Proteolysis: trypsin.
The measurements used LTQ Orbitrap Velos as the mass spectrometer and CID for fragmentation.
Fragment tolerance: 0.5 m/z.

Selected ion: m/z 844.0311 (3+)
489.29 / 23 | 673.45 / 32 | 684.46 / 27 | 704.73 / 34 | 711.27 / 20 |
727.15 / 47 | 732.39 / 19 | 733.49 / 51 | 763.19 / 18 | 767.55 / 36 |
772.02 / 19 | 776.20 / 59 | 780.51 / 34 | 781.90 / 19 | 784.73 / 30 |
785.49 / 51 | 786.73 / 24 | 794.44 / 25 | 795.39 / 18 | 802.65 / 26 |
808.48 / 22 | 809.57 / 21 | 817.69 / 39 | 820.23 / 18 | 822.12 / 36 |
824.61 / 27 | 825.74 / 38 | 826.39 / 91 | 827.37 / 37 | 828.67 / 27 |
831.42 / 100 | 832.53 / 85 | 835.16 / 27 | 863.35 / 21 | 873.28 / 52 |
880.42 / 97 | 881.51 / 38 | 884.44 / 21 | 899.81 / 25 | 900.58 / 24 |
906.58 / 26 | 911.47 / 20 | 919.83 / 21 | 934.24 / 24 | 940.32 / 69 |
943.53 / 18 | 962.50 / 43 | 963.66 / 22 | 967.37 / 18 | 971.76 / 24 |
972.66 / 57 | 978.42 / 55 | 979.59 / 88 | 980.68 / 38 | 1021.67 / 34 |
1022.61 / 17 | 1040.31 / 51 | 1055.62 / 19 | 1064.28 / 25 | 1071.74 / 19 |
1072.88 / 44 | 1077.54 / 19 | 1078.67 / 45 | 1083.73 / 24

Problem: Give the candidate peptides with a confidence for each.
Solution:
#1 GSEITDEVMDSSNSVVFDEAENR 0.99

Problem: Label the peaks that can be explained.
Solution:
  489.29 y4
  727.15 b14^2
  732.39 b7
  733.49 y6
  831.42 b8
  880.42 y7
  881.51 y7 13C
  899.81 b17^2 or y16^2
  962.50 b9
  963.66 b9 13C
  979.59 y8
  980.68 y8 13C
  1021.67 b19^2
  1072.88 y19^2
  1077.54 b10
  1078.67 y9

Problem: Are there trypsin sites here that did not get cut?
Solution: It has none.